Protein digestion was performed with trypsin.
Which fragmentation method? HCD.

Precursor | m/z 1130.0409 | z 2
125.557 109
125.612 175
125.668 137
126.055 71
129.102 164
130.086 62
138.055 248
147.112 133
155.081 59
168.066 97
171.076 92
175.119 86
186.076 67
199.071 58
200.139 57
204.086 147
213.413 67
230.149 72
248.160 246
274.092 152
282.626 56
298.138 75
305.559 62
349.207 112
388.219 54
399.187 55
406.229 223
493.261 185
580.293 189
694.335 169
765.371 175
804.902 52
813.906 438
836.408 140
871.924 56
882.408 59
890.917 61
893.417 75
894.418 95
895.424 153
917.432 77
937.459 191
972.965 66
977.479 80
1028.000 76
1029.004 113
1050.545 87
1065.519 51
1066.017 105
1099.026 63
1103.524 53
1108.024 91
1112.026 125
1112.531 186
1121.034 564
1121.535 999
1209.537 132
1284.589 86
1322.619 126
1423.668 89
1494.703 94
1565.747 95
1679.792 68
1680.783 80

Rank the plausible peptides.
ESVTTDAGRYEITAANSSGTTK, probability 99%

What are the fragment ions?
147.112 y1, 248.160 y2, 349.207 y3, 406.229 y4, 493.261 y5, 580.293 y6, 694.335 y7, 765.371 y8, 836.408 y9, 937.459 y10, 1050.545 y11, 813.906 y16^2, 1065.519 y21^2, 917.432 b9, 1209.537 b11, 1322.619 b12, 1423.668 b13, 1494.703 b14, 1565.747 b15, 1679.792 b16, 129.102 y1-H2O, 130.086 y1-NH3, 230.149 y2-H2O, 388.219 y4-H2O, 804.902 y16-H2O^2, 199.071 b2-H2O, 298.138 b3-H2O, 399.187 b4-H2O, 1121.034 precursor-H2O^2, 1121.535 precursor-NH3^2, 1066.017 y21^2 M+1, 1680.783 b16 M+1

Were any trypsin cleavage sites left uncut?
Missed cleavages: 1; C-terminal to R9.

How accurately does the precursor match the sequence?
The calculated m/z is 1130.0404, so the error is +0.4 ppm.

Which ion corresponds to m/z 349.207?
m/z 349.207 represents y3, namely the last 3 residues (TTK), charge 1+.